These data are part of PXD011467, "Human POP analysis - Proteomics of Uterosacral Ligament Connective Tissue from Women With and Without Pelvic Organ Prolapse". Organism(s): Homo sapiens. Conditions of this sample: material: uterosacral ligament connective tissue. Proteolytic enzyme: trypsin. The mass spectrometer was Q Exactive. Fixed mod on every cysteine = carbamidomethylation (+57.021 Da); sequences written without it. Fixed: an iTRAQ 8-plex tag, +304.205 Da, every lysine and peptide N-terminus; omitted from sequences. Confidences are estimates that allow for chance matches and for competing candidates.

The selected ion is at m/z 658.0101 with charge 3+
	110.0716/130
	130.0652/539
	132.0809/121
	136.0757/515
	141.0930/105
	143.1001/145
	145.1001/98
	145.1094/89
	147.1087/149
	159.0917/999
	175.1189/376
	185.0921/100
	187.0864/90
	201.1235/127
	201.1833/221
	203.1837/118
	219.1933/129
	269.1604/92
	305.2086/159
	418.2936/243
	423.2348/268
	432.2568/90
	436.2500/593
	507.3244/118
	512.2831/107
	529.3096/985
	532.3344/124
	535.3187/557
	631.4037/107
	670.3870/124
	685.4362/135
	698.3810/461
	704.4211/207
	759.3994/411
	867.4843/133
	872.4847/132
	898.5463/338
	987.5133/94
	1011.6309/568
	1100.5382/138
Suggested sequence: MVYWTDITEPSIGR
Confidence: confident
Close rivals: none close
Mods: only the fixed ones; Formula: C82[13C]7H138N21[15N]O26S; Calculated mass: 1971.0079 Da; Precursor error: +0.3 ppm; Share of listed intensity explained: 58%; Bonds covered: 9 of 13; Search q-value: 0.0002; From protein: Nidogen-1 (NID1, P14543); Species: Homo sapiens; Residues the ladder does not order: W4-T5, T8-E9, S11-G13
Marked peaks: 136.0757 = imm(Y) | 159.0917 = imm(W) | 175.1189 = y1 | 185.0921 = internal-PS | 201.1235 = internal-SI | 432.2568 = y4 | 436.2500 = b1 | 507.3244 = a2 | 512.2831 = y5-NH3 | 529.3096 = y5 | 535.3187 = b2 | 670.3870 = a3 | 698.3810 = b3 | 759.3994 = y7 | 872.4847 = y8 | 987.5133 = y9 | 1100.5382 = b6